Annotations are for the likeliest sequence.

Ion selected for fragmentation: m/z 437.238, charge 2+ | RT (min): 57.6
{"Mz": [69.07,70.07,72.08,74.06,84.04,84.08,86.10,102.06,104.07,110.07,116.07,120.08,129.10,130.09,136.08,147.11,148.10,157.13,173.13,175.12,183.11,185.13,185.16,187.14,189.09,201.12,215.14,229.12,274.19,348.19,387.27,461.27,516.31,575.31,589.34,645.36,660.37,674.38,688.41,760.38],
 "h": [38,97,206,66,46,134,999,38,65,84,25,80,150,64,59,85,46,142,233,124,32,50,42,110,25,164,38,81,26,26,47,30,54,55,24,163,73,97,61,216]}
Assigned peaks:
mz,ion
175.12,y1
274.19,y2
387.27,y3
516.31,y4
645.36,y5
760.38,y6
229.12,b2
201.12,a2
72.08,immonium V
84.04,immonium E-H2O
86.10,immonium L/I
102.06,immonium E
Best match: IDEELVR (0.90)
Elemental formula: C37H64N10O14
Theoretical neutral mass: 872.4603 Da
Share of listed intensity explained: 52%
Neutral mass: 872.461 Da

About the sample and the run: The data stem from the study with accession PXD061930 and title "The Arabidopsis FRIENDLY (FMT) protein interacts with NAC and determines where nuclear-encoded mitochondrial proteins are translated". The sample analysed here came from Arabidopsis thaliana. Experimental condition: material: seedlings; time: 8 days growth, 6 h biotin labelling; medium: liquid medium; extract: streptavidin-purified biotinylated proteins, on-bead trypsin digest. The digestion used trypsin. Recorded on Q Exactive Plus.